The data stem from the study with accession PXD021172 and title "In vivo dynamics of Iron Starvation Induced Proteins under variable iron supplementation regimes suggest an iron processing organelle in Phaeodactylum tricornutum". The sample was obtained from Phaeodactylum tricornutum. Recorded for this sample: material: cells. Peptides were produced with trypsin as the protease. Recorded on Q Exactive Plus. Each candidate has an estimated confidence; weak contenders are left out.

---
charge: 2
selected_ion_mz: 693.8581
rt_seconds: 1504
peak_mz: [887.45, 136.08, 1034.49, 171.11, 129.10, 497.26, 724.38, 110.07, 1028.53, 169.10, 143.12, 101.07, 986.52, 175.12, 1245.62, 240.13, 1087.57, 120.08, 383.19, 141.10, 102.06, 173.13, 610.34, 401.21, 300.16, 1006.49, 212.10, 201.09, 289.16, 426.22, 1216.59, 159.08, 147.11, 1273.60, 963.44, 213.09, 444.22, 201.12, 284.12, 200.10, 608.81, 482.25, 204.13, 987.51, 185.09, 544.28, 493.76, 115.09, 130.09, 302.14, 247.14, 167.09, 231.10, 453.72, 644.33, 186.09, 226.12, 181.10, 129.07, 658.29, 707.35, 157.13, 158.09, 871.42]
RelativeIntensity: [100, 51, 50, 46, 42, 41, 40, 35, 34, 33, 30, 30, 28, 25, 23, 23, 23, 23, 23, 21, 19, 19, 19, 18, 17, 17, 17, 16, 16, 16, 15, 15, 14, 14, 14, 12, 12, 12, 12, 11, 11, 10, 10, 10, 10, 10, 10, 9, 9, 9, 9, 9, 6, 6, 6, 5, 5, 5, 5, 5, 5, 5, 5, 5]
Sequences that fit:
* VAETVYNIAH[Carbamidomethyl]GR (possible)
What each peak is: {"102.06": "immonium E", "110.07": "immonium H", "136.08": "immonium Y", "143.12": "a2", "158.09": "y1-NH3", "171.11": "b2", "173.13": "internal TV-CO", "175.12": "y1", "201.09": "internal AE", "201.12": "internal TV", "213.09": "internal ET-H2O", "231.10": "internal ET", "284.12": "internal AET-H2O", "300.16": "b3", "302.14": "internal AET", "383.19": "b4-H2O", "401.21": "b4", "426.22": "y3", "444.22": "y7 2+", "482.25": "b5-H2O", "493.76": "y8 2+", "497.26": "y4", "544.28": "y9 2+", "608.81": "y10 2+", "610.34": "y5", "644.33": "y11 2+", "707.35": "y6-NH3", "724.38": "y6", "887.45": "y7", "986.52": "y8", "1087.57": "y9", "1216.59": "y10"}